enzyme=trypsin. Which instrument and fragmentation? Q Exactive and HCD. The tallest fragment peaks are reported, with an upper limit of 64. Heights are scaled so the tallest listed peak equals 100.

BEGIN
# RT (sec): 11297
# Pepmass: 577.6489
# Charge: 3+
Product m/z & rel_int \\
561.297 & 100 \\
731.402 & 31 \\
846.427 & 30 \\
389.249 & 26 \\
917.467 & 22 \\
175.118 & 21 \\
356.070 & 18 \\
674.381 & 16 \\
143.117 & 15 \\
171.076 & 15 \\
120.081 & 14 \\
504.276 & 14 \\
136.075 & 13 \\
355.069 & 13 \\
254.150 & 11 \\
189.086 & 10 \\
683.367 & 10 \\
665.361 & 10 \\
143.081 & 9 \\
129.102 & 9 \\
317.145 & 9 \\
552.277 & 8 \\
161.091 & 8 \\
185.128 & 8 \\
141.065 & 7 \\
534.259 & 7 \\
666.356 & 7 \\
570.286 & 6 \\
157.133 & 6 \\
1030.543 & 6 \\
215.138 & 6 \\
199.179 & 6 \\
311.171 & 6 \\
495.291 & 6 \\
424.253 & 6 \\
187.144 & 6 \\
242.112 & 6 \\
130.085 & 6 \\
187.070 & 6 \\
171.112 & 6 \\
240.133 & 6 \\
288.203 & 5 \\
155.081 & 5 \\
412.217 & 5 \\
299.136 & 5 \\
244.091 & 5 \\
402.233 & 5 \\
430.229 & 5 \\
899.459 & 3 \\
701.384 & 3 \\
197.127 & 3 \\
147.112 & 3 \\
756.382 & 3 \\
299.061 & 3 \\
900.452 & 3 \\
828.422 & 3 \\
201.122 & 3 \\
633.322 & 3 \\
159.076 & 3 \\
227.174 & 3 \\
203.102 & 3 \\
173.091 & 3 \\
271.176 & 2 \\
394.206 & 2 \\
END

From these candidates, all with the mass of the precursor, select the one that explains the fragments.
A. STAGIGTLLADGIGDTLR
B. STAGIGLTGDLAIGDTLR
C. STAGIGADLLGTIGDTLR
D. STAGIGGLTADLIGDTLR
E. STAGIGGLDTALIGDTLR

Selected: A, STAGIGTLLADGIGDTLR.

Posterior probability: 0.99
Interpreted peaks: 141.065 = int(GT-H2O), 143.117 = int(GI-CO), 155.081 = int(TA-H2O), 157.133 = int(LA-CO), 159.076 = int(GT), 161.091 = a2, 171.076 = b2-H2O, 171.112 = int(GI), 173.091 = int(TA), 175.118 = y1, 185.128 = int(LA), 187.070 = int(AD), 187.144 = int(TL-CO), 189.086 = b2, 197.127 = int(TL-H2O), 199.179 = int(LL-CO), 215.138 = int(TL), 227.174 = int(LL), 242.112 = b3-H2O, 244.091 = int(ADG), 271.176 = y2-NH3, 288.203 = y2, 299.136 = b4-H2O, 317.145 = b4, 389.249 = y3, 402.233 = a5, 412.217 = b5-H2O, 430.229 = b5, 504.276 = y4, 561.297 = y5, 570.286 = b7-H2O, 674.381 = y6, 683.367 = b8-H2O, 701.384 = b8, 731.402 = y7, 828.422 = y8-H2O, 846.427 = y8, 899.459 = y9-H2O, 917.467 = y9, 1030.543 = y10